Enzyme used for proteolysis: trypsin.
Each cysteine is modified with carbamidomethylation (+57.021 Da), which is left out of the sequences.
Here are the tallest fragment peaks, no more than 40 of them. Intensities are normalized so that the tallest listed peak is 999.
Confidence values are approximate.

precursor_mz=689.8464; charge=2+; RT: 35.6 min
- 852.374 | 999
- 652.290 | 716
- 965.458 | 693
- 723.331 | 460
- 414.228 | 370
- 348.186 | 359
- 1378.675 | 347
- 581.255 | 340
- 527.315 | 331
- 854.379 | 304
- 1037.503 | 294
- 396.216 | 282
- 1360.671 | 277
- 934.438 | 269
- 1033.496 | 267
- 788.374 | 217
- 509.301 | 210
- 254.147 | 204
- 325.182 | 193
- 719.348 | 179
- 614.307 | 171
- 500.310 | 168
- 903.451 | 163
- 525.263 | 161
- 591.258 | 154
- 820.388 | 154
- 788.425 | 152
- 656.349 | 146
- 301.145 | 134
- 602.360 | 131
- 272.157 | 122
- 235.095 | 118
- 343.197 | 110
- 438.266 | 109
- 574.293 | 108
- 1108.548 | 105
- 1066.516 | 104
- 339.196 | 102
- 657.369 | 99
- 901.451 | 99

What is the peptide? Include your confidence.
1. GLTAAIEAADAM(+15.99)TK (99%)

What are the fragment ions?
y5 (581.255), y6 (652.290), y7 (723.331), y8 (852.374), y9 (965.458), b3 (272.157), b4 (343.197), b5 (414.228), b6 (527.315), b7 (656.349), y8-64 (788.374), y9-64 (901.451), b3-18 (254.147), b4-18 (325.182), b5-18 (396.216), b6-18 (509.301), precursor (1378.675)